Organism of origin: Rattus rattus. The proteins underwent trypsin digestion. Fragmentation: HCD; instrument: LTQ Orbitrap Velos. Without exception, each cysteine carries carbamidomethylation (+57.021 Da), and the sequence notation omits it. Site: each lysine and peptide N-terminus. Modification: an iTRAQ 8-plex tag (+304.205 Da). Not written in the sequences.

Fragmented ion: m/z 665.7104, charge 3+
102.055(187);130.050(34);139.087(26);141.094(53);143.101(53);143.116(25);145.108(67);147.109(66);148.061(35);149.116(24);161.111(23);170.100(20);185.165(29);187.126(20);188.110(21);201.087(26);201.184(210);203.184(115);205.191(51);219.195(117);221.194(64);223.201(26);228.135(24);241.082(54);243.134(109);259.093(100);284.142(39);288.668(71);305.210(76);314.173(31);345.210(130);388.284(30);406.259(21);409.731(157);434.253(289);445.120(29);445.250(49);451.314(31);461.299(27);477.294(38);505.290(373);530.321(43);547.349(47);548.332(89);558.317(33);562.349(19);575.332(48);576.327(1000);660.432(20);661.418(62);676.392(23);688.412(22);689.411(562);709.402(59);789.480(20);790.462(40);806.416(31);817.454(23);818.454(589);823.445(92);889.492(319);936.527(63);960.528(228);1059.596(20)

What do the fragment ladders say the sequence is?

A neutral mass of 1994.109 Da follows from the precursor at m/z 665.7104 with charge 3+.

The y ladder begins at 19.018 (water plus a proton) and is read from the C-terminus:
y1 148.061: +129.043 = E
y3 709.402: +561.341 = a gap, perhaps E + K(+304.21)
y4 823.445: +114.043 = N
y5 936.527: +113.082 = L/I
Whole peptide (MH+) minus the last y ion: 1058.59 = a stretch that the mass alone does not identify

b series, read from the N-terminus, beginning at a proton (1.007):
b1 434.253: +433.246 = E with the terminal +304.21
b2 505.290: +71.037 = A
b3 576.327: +71.037 = A
b4 689.411: +113.084 = L/I
b5 818.454: +129.043 = E
b6 889.492: +71.038 = A
b7 960.528: +71.036 = A
b8 1059.596: +99.068 = V

Together the steps give EAALEAAVLN<gap 561.341>E, with each open stretch written as its mass. Read L as L or I.

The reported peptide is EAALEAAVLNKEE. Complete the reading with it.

561.341: K(itraq8)E, 561.343 by calculation
Its calculated mass is 1994.115 Da, and the precursor gives 1994.109.

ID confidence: secure, 99%
Marked peaks:
| m/z | ion |
|---|---|
| 102.055 | E immonium |
| 130.050 | y1-H2O |
| 148.061 | y1 |
| 201.087 | int EA |
| 228.135 | int LN |
| 243.134 | int LE |
| 259.093 | y2-H2O |
| 305.210 | tag ion |
| 314.173 | int ALE |
| 406.259 | a1 |
| 434.253 | b1 |
| 477.294 | a2 |
| 505.290 | b2 |
| 547.349 | int NK |
| 548.332 | a3 |
| 558.317 | b3-H2O |
| 562.349 | int KE |
| 576.327 | b3 |
| 660.432 | int LNK |
| 661.418 | a4 |
| 676.392 | int NKE |
| 689.411 | b4 |
| 709.402 | y3 |
| 789.480 | int LNKE |
| 790.462 | a5 |
| 806.416 | y4-NH3 |
| 818.454 | b5 |
| 823.445 | y4 |
| 889.492 | b6 |
| 936.527 | y5 |
| 960.528 | b7 |
| 1059.596 | b8 |